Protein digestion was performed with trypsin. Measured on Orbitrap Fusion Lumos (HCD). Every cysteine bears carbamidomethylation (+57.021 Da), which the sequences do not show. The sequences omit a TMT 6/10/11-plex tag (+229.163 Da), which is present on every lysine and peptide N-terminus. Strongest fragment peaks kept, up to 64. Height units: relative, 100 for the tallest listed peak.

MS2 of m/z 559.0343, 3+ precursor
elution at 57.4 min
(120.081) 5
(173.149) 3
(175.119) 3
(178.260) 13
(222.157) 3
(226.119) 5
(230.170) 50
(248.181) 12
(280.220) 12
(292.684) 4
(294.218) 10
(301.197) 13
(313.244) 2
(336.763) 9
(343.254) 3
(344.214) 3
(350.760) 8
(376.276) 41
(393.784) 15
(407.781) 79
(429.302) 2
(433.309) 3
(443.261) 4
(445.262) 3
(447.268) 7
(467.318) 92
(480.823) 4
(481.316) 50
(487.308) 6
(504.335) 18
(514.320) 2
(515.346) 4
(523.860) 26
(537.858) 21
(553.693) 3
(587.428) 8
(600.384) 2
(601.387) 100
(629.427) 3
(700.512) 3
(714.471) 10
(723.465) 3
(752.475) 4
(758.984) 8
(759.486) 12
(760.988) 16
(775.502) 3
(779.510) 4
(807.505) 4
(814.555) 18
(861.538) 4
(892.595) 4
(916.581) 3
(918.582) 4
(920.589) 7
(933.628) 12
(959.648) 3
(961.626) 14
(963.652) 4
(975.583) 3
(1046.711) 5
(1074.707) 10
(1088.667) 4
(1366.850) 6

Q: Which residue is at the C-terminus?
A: Lysine, symbol K.

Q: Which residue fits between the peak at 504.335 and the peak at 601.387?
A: The step is 97.052; proline (P) has residue mass 97.053 and matches it.

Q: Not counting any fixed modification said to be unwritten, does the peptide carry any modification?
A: The answer is no.

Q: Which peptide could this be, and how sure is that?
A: KLNFLPQK, very strong

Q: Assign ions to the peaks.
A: 376.28 (y1), 504.34 (y2), 601.39 (y3), 301.20 (y3^2+), 714.47 (y4), 861.54 (y5), 975.58 (y6), 1088.67 (y7), 587.43 (b1), 294.22 (b1^2+), 700.51 (b2), 350.76 (b2^2+), 814.56 (b3), 407.78 (b3^2+), 961.63 (b4), 481.32 (b4^2+), 1074.71 (b5), 537.86 (b5^2+), 487.31 (y2-NH3), 292.68 (y3-NH3^2+), 933.63 (a4), 1046.71 (a5), 226.12 (internal PQ), 120.08 (Imm-F), 230.17 (intact tag)

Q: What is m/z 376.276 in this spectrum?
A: m/z 376.276 corresponds to y1, i.e. the last residue (K), charge 1+.

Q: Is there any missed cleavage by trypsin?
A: It contains 1, located after K1.